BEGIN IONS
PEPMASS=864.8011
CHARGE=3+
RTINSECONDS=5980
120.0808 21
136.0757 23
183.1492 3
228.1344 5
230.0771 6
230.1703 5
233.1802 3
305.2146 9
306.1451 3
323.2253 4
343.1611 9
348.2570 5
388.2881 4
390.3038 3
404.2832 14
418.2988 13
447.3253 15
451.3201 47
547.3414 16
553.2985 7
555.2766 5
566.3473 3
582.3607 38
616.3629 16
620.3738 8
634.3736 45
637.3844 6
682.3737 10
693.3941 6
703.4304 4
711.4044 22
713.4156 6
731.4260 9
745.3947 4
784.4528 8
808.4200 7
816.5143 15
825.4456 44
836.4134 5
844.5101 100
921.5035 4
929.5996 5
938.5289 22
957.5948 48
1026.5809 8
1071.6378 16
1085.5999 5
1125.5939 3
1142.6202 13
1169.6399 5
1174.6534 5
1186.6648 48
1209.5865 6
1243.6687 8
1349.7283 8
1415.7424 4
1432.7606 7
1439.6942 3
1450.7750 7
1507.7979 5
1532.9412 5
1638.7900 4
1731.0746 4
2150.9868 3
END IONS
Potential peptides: {"[TMTpro]-IESPLLNDYTGFLNEMK[TMTpro]": "99%"}
Modifications: a TMTpro tag on the N-terminus and a TMTpro tag on K17 | Theoretical neutral mass: 2591.3802 Da | Error: +0.5 ppm | Explained intensity: 83% | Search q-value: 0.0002 | From protein: RCG28380 (rCG_28380, A6KTY7) | Protein positions: 50-66 | Taxon: Rattus norvegicus | Observed mass: 2591.381 Da
Explained peaks:
b(5): 844.5101
b(8): 1186.6648
b(6): 957.5948
y(1): 451.3201
b(3): 634.3736
y(4): 825.4456
y(2): 582.3607
immonium Y: 136.0757
y(3): 711.4044
y(5): 938.5289
immonium F: 120.0808
b(2): 547.3414
b(7): 1071.6378
b(3)-H2O: 616.3629
a(5): 816.5143
y(7): 1142.6202
b(1): 418.2988
internal-LND: 343.1611
b(4): 731.4260
whole tag: 305.2146
b(9): 1349.7283
y(8): 1243.6687
y(4)-NH3: 808.4200
b(10)-H2O: 1432.7606
b(10): 1450.7750
internal-PLLND: 553.2985
b(4)-H2O: 713.4156
internal-ND: 230.0771
y(3)-H2O: 693.3941
y(6): 1085.5999
b(11): 1507.7979
a(6): 929.5996
internal-LN: 228.1344
b(8)-NH3: 1169.6399
a(4): 703.4304
y(5)-NH3: 921.5035
a(1): 390.3038
internal-TGF: 306.1451
y(7)-NH3: 1125.5939

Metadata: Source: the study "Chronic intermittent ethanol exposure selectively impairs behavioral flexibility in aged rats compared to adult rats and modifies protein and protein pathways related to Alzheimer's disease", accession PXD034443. Derived from Rattus norvegicus. Sample details: material: hippocampus; time: aged (70 weeks old at start); tmt mix: ethanol gavage and water gavage rats; fraction: 7. Digest: trypsin. MS/MS acquired on Q Exactive HF.